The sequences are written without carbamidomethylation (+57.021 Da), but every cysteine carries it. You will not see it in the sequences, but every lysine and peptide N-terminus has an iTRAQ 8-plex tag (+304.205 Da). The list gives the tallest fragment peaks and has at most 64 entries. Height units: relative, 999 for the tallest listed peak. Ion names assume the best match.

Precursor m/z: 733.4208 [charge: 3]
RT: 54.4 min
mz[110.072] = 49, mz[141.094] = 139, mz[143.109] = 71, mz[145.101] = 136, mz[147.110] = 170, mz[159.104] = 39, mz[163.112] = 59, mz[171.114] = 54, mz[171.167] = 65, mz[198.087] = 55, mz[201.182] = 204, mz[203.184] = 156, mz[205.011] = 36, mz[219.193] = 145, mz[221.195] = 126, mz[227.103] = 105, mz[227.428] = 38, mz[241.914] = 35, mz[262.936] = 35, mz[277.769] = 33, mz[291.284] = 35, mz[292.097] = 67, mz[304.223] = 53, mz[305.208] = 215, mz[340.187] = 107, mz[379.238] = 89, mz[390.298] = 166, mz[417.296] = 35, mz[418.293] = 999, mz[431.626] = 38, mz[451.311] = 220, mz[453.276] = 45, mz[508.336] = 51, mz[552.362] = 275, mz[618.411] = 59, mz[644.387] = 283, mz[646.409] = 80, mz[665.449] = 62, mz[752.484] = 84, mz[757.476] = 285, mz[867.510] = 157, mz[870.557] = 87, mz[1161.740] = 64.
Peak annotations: 227.103 is int PE, 292.097 is int SGM(ox), 340.187 is int PEL, 390.298 is a1, 418.293 is b1, 451.311 is y1, 552.362 is y2, 644.387 is b3, 665.449 is y3, 752.484 is y4, 757.476 is b4, 867.510 is y5, 870.557 is b5
Potential peptides:
1) IPELLASGM(ox)VDSLTK	0.99
Mods: oxidation on M9 | Error: -3.8 ppm | Share of listed intensity explained: 55% | Order not shown by the fragments: P2-E3, A6-V10

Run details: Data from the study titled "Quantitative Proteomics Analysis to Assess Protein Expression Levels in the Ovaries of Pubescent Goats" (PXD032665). Taxonomy: Capra hircus. Experimental condition: strain: Anhui white goat; material: ovary; itraq mix: prepubertal and pubertal ovaries. Peptides were generated by digestion with trypsin. Analysis was carried out on Q Exactive HF.